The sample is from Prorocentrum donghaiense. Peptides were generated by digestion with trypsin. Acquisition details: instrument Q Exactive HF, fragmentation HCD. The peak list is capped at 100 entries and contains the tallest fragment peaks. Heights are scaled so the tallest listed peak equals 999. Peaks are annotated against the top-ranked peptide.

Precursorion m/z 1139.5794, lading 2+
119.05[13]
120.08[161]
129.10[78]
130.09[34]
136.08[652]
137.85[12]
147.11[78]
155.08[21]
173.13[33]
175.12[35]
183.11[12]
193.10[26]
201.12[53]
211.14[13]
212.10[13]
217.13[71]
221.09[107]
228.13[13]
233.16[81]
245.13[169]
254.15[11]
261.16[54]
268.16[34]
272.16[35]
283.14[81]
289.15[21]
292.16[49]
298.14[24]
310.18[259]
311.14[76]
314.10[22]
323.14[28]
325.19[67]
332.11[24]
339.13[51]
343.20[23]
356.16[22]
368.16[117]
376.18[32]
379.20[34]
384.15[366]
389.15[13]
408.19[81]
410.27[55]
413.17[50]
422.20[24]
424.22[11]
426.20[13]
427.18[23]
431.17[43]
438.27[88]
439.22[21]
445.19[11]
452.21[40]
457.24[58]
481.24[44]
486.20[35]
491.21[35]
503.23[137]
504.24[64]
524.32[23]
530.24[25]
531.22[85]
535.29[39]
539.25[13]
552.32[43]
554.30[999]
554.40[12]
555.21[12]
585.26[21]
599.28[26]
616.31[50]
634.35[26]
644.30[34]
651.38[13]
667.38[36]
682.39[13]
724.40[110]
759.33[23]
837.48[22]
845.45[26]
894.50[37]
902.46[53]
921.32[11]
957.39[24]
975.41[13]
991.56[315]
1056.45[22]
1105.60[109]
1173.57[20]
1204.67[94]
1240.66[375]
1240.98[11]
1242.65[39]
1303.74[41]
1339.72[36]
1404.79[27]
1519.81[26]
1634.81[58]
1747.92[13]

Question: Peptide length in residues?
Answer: The peptide is 20 residues long.

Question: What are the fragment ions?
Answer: immonium F at 120.08 | y1-H2O+ at 129.10 | y1-NH3+ at 130.09 | immonium Y at 136.08 | y1+ at 147.11 | PG internal at 155.08 | TV-CO internal at 173.13 | TV-H2O internal at 183.11 | a2+ at 193.10 | TV internal at 201.12 | IP internal at 211.14 | NP internal at 212.10 | PF-CO internal at 217.13 | b2+ at 221.09 | GLG internal at 228.13 | FI-CO internal at 233.16 | PF internal at 245.13 | FI internal at 261.16 | PGL internal at 268.16 | YF-CO internal at 283.14 | y2-H2O+ at 292.16 | y2+ at 310.18 | YF internal at 311.14 | DDT-H2O internal at 314.10 | PGLG internal at 325.19 | DDT internal at 332.11 | a3+ at 356.16 | GYF internal at 368.16 | FID internal at 376.18 | b3+ at 384.15 | PFY internal at 408.19 | YFI internal at 424.22 | DDTV internal at 431.17 | PGLGI internal at 438.27 | IDDT internal at 445.19 | y3+ at 457.24 | GYFI internal at 481.24 | FIDD internal at 491.21 | a4+ at 503.23 | b4+ at 531.22 | y4+ at 554.30 | a5+ at 616.31 | b5+ at 644.30 | y5+ at 667.38 | y6+ at 724.40 | b6+ at 759.33 | y7+ at 837.48 | y8+ at 894.50 | b8-H2O+ at 957.39 | b8+ at 975.41 | y9+ at 991.56 | y10+ at 1105.60 | y11+ at 1204.67 | y12+ at 1303.74 | y13+ at 1404.79 | y14+ at 1519.81 | y16+ at 1747.92

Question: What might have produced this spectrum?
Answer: YGYFIDDTVVNPGLGIPFYK
P(correct): 99%